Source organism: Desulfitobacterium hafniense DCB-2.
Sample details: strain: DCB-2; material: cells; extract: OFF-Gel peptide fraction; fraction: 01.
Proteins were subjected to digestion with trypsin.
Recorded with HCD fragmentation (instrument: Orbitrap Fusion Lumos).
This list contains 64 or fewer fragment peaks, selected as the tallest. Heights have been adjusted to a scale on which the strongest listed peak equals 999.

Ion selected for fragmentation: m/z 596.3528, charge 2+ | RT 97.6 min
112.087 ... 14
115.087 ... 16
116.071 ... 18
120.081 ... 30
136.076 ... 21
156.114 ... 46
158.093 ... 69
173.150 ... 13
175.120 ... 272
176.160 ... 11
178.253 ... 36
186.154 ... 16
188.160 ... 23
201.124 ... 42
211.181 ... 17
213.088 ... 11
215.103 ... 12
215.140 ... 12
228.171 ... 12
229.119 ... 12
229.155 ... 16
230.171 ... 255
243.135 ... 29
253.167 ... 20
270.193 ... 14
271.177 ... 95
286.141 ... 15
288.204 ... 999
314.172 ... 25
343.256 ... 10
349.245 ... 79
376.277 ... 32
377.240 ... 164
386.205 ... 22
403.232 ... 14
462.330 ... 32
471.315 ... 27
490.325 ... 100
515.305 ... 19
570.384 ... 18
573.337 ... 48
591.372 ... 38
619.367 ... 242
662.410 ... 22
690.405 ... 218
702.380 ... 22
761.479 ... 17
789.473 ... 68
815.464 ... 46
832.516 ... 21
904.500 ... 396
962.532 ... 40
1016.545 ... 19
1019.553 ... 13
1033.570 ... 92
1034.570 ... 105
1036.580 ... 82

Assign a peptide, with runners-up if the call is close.
#1 [TMT6plex]-FLEAVDLR [99%]

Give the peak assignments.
[(112.087, "imm. R-NH3"), (120.081, "imm. F"), (158.093, "y1-NH3"), (175.120, "y1"), (201.124, "internal DL-CO"), (215.103, "internal VD"), (215.140, "internal LE-CO"), (229.119, "internal DL"), (230.171, "cleaved tag"), (243.135, "internal LE"), (270.193, "y2-H2O"), (271.177, "y2-NH3"), (286.141, "internal AVD"), (288.204, "y2"), (314.172, "internal LEA"), (349.245, "a1"), (377.240, "b1"), (386.205, "y3-NH3"), (403.232, "y3"), (462.330, "a2"), (490.325, "b2"), (573.337, "y5"), (591.372, "a3"), (619.367, "b3"), (662.410, "a4"), (690.405, "b4"), (702.380, "y6"), (761.479, "a5"), (789.473, "b5"), (815.464, "y7"), (904.500, "b6")]

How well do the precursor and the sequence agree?
Theory gives m/z 596.3504; the error is then +4.1 ppm.

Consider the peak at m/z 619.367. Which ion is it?
The signal at m/z 619.367 is annotated b3: the first 3 residues (FLE), charge 1+.

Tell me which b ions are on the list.
b1, b2, b3, b4, b5 and b6.